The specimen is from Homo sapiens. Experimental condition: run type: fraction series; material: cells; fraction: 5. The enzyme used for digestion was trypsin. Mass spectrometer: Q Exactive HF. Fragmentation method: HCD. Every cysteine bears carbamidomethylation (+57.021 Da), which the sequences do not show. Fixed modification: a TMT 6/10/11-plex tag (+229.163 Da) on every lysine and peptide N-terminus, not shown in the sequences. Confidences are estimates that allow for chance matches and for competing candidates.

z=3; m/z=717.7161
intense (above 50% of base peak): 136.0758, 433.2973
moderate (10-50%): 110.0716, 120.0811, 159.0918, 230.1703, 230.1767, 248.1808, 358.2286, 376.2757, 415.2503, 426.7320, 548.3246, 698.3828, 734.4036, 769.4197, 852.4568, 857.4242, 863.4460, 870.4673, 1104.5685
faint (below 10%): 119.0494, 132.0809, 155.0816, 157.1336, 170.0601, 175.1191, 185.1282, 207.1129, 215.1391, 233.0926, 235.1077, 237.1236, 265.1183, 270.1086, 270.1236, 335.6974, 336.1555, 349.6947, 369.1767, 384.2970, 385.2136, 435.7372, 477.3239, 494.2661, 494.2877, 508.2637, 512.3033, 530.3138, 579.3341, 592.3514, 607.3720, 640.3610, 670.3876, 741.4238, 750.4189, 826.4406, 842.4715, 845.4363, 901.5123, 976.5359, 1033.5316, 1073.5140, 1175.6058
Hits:
- QGPWATYAAIEWDGK, 0.99
Modified residues: only the fixed ones
Formula: C95[13C]8H149N21[15N]2O27
Calculated mass: 2150.1202 Da
Error: +2.9 ppm
Source protein: Structural maintenance of chromosomes flexible hinge domain-containing protein 1 (SMCHD1, A6NHR9)
Observed mass: 2150.126 Da
Peak labels: {"Y immonium": 136.0758, "int. GP": 155.0816, "int. AI-CO": 157.1336, "W immonium": 159.0918, "int. AI": 185.1282, "int. YA-CO": 207.1129, "tag ion": 230.1703, "int. YA": 235.1077, "int. TY-CO": 237.1236, "int. TY": 265.1183, "int. ATY": 336.1555, "b1": 358.2286, "y1": 376.2757, "b2": 415.2503, "y2": 433.2973, "b3-H2O": 494.2877, "b3": 512.3033, "y3-H2O": 530.3138, "y3": 548.3246, "a4": 670.3876, "b4": 698.3828, "y4": 734.4036, "a5": 741.4238, "b5": 769.4197, "a6": 842.4715, "y5-H2O": 845.4363, "b6-H2O": 852.4568, "y5": 863.4460, "b6": 870.4673, "y6": 976.5359, "b7": 1033.5316, "b8": 1104.5685, "b9": 1175.6058}